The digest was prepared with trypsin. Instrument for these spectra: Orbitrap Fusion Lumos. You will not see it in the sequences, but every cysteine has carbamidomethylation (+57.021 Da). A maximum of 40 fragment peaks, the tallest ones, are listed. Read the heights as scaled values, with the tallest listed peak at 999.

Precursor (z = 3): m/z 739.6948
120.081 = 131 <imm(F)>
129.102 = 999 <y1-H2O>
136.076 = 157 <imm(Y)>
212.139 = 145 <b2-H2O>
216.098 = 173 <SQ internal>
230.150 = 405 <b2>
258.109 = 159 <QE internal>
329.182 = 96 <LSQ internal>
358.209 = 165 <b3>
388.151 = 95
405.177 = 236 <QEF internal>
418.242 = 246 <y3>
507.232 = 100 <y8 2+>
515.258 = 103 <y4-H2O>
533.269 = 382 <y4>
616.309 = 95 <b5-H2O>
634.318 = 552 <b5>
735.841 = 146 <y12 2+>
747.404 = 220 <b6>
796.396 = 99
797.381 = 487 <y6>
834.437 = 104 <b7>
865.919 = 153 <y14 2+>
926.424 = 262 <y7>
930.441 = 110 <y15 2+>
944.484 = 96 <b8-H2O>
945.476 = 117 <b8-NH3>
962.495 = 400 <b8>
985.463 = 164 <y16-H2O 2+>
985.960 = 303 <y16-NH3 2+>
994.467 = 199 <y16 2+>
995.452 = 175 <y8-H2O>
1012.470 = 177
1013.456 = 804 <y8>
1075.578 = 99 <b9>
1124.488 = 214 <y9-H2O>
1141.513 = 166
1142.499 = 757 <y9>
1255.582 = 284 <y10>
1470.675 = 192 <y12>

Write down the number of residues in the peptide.
Number of residues: 18.

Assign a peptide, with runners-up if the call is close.
- TKQEFLSQIESEYTN(+0.98)RDK, probability 0.98

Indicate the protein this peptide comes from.
Probable zinc protease pqqL (PI172_0425, A0AAD1BGP7), residues 387 to 404 (other genes whose proteins hold it: 13).

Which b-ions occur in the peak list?
b2, b3, b5, b6, b7, b8 and b9.

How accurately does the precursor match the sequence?
Calculated m/z: 739.6938; error: +1.3 ppm.